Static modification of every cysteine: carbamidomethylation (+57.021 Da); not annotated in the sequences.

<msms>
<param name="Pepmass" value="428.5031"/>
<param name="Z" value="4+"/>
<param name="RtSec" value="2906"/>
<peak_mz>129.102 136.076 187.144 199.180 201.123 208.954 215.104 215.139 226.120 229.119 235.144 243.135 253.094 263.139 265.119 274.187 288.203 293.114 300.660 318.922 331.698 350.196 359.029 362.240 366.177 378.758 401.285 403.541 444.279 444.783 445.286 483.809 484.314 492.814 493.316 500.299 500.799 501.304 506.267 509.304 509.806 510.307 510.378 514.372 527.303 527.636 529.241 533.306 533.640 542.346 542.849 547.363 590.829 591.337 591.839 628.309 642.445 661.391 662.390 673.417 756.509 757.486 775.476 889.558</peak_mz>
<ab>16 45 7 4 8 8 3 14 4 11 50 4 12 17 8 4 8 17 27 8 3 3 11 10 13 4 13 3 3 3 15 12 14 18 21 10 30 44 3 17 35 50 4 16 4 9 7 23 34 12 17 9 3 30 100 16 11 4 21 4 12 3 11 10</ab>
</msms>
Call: IDHYVVEVNKLIIR [99%]
Molecular formula: C79H131N21O21 | Precursor mass error: +0.3 ppm | Matched intensity: 30% | Protein's organism: Homo sapiens | Measured neutral mass: 1709.983 Da | Residues whose order the peaks leave open: E7-V8, N9-K10, I13-R14
Peak identities: y(2) +IR = 288.203, y(3) +I = 401.285, y(4) +L = 514.372, y(6) +NK = 756.509, y(6)++ = 378.758, y(8)++ +EV = 492.814, y(9)++ +V = 542.346, y(11)++ +YV = 673.417, y(13)+++ +DH = 533.306, b(2) +ID = 229.119, b(3) +H = 366.177, b(4) +Y = 529.241, b(5) +V = 628.309, y(8)-H2O++ = 483.809, a(2) = 201.123, imm Y = 136.076, y(8)-H2O++ 13C = 484.314, y(8)++ 13C = 493.316, y(13)+++ 13C = 533.640

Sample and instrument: Biological source: Homo sapiens. Digested with trypsin. Tandem mass spectra were obtained by HCD.